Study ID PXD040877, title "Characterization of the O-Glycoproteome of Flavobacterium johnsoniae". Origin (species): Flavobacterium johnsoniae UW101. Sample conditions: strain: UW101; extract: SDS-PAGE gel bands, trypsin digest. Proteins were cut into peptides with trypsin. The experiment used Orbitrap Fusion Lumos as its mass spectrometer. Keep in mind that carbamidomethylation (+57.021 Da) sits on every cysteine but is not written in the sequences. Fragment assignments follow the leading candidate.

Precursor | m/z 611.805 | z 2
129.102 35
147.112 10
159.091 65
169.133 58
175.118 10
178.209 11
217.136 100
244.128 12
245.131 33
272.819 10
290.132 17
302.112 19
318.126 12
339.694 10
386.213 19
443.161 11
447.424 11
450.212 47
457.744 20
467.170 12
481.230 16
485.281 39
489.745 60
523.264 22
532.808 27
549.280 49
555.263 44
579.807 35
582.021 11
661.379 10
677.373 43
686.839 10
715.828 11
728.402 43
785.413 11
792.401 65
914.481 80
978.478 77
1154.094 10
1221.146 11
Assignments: 159.091 -> immonium W | 175.118 -> y1 | 217.136 -> a2 | 244.128 -> int. DK | 245.131 -> b2 | 290.132 -> int. MW-CO | 302.112 -> int. WD | 318.126 -> int. MW | 386.213 -> y4-CH4SO | 450.212 -> y4 | 457.744 -> y8-CH4SO++ | 481.230 -> y8-NH3++ | 485.281 -> y5-CH4SO | 489.745 -> y8++ | 523.264 -> y9-CH4SO++ | 549.280 -> y5 | 555.263 -> y9++ | 579.807 -> prec-CH4SO++ | 677.373 -> y6 | 728.402 -> y7-CH4SO | 792.401 -> y7 | 914.481 -> y8-CH4SO | 978.478 -> y8
Plausible peptides: {"IMWDKVGM(+15.99)AR": "99%"}
Theoretical neutral mass: 1221.5998 Da | Organism: Flavobacterium johnsoniae